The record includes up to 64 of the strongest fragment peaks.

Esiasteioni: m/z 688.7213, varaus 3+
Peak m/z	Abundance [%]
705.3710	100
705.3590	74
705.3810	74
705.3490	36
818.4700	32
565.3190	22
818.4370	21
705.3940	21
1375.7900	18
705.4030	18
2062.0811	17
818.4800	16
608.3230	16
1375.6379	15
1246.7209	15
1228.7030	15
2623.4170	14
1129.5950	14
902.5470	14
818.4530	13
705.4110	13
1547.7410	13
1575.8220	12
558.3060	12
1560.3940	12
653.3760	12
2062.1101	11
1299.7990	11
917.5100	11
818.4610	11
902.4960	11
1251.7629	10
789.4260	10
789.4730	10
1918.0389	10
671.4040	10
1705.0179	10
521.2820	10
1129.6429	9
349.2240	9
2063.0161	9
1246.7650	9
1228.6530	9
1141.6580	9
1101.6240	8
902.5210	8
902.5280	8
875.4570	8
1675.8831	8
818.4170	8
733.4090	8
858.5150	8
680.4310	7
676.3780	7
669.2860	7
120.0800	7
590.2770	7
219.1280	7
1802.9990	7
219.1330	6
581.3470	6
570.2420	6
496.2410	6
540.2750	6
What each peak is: 705.3710 = y(6); 565.3190 = b(11)-18^2; 608.3230 = y(5); 1246.7209 = b(12); 1228.7030 = b(12)-18; 818.4530 = y(7); 917.5100 = y(8); 789.4730 = b(7); 671.4040 = b(13)-18^2; 521.2820 = y(4); 1129.6429 = b(11)-18; 902.5210 = y(17)^2; 902.5280 = b(8); 676.3780 = b(6); 120.0800 = imm F
Proposed peptides:
* YPSKSIILSGTVLPSAQRF 0.50
* YPSKSILLSGTVLPSAQRF 0.50
Neutral mass: 2063.142 Da

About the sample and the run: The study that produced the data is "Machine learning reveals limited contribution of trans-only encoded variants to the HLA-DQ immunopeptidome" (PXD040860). The specimen is from Homo sapiens. Recorded for this sample: run type: fraction series; strain: IHW09043; material: HLA-homozygous B lymphoblastoid cells; medium: RPMI with 15% fetal bovine serum and sodium pyruvate; extract: HLA-DQ-bound peptides (SPVL3 antibody affinity eluate); fraction: RP-HPLC fraction 24. The analysis was done without digesting the sample with a protease. Which instrument? TripleTOF 5600.